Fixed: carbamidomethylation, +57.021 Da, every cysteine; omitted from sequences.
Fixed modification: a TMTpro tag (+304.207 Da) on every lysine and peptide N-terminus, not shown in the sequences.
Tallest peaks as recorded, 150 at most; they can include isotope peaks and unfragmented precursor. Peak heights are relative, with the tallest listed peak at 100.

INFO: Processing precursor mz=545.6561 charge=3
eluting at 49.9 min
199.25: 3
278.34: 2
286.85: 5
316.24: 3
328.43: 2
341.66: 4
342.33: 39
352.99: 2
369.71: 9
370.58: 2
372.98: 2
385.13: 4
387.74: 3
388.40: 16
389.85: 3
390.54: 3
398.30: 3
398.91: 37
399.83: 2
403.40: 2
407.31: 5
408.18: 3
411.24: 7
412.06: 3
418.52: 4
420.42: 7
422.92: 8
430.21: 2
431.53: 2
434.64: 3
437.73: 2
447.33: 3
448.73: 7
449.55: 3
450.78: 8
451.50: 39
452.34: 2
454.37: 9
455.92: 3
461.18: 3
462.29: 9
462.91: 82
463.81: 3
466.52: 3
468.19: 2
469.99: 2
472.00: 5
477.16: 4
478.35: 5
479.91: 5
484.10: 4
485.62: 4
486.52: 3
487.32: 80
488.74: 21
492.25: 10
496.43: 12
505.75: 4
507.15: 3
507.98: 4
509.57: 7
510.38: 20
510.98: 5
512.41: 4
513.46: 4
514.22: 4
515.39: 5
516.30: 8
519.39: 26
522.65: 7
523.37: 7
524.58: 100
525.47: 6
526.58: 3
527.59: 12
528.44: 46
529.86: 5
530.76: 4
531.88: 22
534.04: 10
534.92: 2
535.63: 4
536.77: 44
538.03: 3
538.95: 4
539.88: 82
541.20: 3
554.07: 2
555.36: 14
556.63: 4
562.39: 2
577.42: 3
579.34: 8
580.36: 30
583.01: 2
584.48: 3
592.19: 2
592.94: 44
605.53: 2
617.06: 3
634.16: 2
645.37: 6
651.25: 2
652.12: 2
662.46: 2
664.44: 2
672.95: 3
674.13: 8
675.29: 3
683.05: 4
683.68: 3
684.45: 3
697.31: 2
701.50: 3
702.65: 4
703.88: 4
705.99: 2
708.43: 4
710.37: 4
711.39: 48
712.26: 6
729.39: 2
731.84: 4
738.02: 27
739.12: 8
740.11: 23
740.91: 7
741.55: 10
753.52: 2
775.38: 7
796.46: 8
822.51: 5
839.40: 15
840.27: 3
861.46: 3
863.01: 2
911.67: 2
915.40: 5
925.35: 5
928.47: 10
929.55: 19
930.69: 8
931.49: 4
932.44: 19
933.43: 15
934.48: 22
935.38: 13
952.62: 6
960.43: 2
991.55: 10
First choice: LHQLQMEK
Estimated confidence: very strong
Calculated mass: 1633.9471 Da
Precursor error: -0.4 ppm
Bond coverage: 6 of 7
Protein match: Nesprin-2 (SYNE2, Q8WXH0)
Location: 5051-5058
Organism: Homo sapiens
Order taken from the database: L1-H2
Annotated peaks:
b3++ 342.33
b4++ 398.91
y1 451.50
y1 isotope 452.34
b5++ 462.91
b6-H2O++ 519.39
b6++ 528.44
y6-H2O++ 531.88
parent-H2O+++ 539.88
b2 555.36
y2 580.36
b7++ 592.94
y3 711.39
y3 isotope 712.26
b4 796.46
y4 839.40
y4 isotope 840.27
y5 952.62

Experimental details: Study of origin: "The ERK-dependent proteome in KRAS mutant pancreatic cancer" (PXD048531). The biological material was derived from Homo sapiens. Proteins were digested with trypsin. Acquired on Orbitrap Fusion Lumos with CID. Low-resolution MS/MS; allow 0.5 m/z on fragment masses.